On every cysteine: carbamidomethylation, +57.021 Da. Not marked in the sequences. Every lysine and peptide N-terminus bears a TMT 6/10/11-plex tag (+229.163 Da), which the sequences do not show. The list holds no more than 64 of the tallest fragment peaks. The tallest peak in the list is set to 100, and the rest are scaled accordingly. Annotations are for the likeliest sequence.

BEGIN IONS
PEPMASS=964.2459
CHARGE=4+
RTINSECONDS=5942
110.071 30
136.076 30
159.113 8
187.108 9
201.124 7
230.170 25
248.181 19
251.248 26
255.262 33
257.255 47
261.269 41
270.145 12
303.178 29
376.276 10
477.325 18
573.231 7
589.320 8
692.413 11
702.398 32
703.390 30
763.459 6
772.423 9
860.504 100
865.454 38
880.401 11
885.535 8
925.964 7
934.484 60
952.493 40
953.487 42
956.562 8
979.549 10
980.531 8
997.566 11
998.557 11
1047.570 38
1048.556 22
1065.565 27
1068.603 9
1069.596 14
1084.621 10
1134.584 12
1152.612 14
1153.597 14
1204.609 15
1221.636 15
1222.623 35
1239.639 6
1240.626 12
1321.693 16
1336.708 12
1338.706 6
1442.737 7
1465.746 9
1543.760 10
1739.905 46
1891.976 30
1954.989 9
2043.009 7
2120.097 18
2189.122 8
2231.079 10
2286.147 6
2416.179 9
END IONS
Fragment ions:
mz,ion
110.071,immonium H
136.076,immonium Y
159.113,internal-SV-CO
187.108,internal-SV
201.124,internal-SL
230.170,intact tag
270.145,internal-PAT
376.276,y1
477.325,y2
573.231,internal-PVTCN(+0.98)
589.320,b4
692.413,y4
702.398,b5
763.459,y5
860.504,y6
865.454,b6
925.964,y15-H2O²⁺
934.484,b7-H2O
952.493,b7
979.549,y7-H2O
980.531,y7-NH3
997.566,y7
1047.570,b8-H2O
1048.556,b8-NH3
1065.565,b8
1068.603,y8
1134.584,b9-H2O
1152.612,b9
1221.636,b10-H2O
1222.623,b10-NH3
1239.639,b10
1321.693,b11-NH3
1338.706,b11
1442.737,y11
1543.760,y12
1739.905,y14
2043.009,y17
2231.079,y19
Peptide: QSSGLYSLSSVVSVTSSSQ(+0.98)PVTCN(+0.98)VAHPATNTK, probability 0.60; else QSSGLYSLSSVVSVTSSSQPVTCN(+0.98)VAHPATNTK via the M+1 peak, probability 0.35
Precursor neutral mass: 3852.954 Da

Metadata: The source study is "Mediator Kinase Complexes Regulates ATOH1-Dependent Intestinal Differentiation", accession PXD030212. Sample species: Mus musculus. The study asks how the Mediator kinases CDK8 and CDK19 control intestinal secretory cell differentiation. Mouse small intestinal organoids lacking both kinases were compared with wild-type organoids by phospho-proteomics, and Mediator and SWI/SNF interactors were identified by immunoprecipitation (MED1, MED12, ARID1A, IgG controls). The one deposited run is a TMT-multiplexed mix of conditions. Sample details: material: small intestinal organoids. Cleavage enzyme: trypsin. Tandem mass spectra were obtained on Orbitrap Exploris 480.